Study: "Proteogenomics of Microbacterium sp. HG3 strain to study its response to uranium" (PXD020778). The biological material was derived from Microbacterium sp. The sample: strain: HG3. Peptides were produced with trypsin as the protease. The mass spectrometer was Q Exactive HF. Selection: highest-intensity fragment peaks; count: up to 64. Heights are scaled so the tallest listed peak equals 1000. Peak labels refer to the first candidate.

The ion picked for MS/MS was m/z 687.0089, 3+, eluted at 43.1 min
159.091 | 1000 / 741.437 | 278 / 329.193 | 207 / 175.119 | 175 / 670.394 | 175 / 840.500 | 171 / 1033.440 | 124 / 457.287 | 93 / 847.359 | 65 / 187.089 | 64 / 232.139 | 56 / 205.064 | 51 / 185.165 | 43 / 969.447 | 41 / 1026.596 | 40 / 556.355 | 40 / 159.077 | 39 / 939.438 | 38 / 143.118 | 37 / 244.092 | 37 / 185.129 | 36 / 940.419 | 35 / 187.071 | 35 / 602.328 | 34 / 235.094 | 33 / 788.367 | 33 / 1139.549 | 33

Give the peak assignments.
159.091: Imm-W; 175.119: y1; 205.064: b2; 232.139: y2; 329.193: y3; 457.287: y4; 556.355: y5; 670.394: y6; 741.437: y7; 840.500: y8; 847.359: b9; 969.447: b10-CH4SO; 1026.596: y9; 1033.440: b10

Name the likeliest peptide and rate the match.
M(+15.99)GSGKGSPEWWVANVKPGR
Est. probability: 0.99

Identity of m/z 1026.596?
m/z 1026.596 corresponds to y9, i.e. the last 9 residues (WVANVKPGR), charge 1+.